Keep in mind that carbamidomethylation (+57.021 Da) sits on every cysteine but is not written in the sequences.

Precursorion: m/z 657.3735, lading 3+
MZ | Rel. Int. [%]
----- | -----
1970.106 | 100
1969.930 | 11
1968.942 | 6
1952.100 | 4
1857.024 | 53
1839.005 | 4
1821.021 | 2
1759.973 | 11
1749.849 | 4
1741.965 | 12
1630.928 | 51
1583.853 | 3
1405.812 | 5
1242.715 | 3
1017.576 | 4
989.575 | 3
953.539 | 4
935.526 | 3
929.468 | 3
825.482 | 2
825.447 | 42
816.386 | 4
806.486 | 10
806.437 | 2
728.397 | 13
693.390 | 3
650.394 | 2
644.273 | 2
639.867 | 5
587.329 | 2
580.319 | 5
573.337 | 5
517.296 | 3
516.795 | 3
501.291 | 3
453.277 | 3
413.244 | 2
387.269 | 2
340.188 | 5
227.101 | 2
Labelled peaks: {"387.269": "y3", "728.397": "y6", "825.447": "y7", "953.539": "y8", "1405.812": "y12", "1630.928": "y14", "1759.973": "y15", "587.329": "y15+++", "1857.024": "y16", "340.188": "b3", "693.390": "b6", "1017.576": "b9", "573.337": "b10++", "1242.715": "b11", "1583.853": "b14", "935.526": "y8-H2O", "1741.965": "y15-H2O", "1839.005": "y16-H2O", "989.575": "a9", "1970.106": "parent", "227.101": "int. PE"}
Putative peptide: LPEPQKPQVKPPEDIVR
Estimated confidence: 99%
Modifications: none; Molecular formula: C89H148N24O26; Precursor mass error: -0.5 ppm; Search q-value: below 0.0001; Protein: Tight junction protein 1 (Tjp1, P39447); Protein positions: 1325-1341; Observed mass: 1969.099 Da; Order not fixed by the main ion series: P4-Q5, P7-V9, P12-D14, I15-R17

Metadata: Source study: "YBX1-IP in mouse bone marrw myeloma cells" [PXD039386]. Origin (species): Mus musculus. The sample was digested using trypsin. Fragment spectra were generated by CID and measured on Q Exactive HF.